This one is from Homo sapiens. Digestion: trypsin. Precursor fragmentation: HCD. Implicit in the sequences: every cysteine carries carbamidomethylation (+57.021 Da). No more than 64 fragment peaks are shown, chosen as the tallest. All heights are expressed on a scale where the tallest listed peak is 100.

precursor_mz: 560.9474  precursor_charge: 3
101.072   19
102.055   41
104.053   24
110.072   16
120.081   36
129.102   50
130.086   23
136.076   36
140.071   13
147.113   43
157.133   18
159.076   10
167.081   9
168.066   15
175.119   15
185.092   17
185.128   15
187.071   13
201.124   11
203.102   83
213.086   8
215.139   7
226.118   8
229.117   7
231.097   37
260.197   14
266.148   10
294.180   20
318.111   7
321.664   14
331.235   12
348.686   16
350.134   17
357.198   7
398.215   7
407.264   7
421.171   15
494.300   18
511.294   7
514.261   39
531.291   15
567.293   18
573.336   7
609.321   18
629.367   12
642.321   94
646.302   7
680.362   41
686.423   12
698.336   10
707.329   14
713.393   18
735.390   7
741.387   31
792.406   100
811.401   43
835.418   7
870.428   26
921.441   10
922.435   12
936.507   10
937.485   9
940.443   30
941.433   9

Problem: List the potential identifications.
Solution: LREDQVEMADYALK
Probability correct: 99%

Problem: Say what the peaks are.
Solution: imm(Q) at 101.072, imm(E) at 102.055, imm(M) at 104.053, y1-H2O at 129.102, y1-NH3 at 130.086, imm(Y) at 136.076, y1 at 147.113, y2 at 260.197, int. MAD at 318.111, b5 2+ at 321.664, y3 at 331.235, int. ADY at 350.134, int. ADYA at 421.171, y4 at 494.300, b4 at 514.261, y5 at 609.321, b5 at 642.321, y6 at 680.362, a6 at 713.393, b6 at 741.387, y7 at 811.401, b7 at 870.428, y8-H2O at 922.435, y8 at 940.443

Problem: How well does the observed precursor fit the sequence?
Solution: By calculation the m/z is 560.9469, which means an error of +0.9 ppm.

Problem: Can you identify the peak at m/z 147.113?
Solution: The annotation at m/z 147.113 is y1, which stands for the last residue (K), charge 1+.

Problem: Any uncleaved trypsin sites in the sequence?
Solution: 1 altogether: after R2.

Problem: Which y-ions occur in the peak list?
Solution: y1, y2, y3, y4, y5, y6, y7 and y8.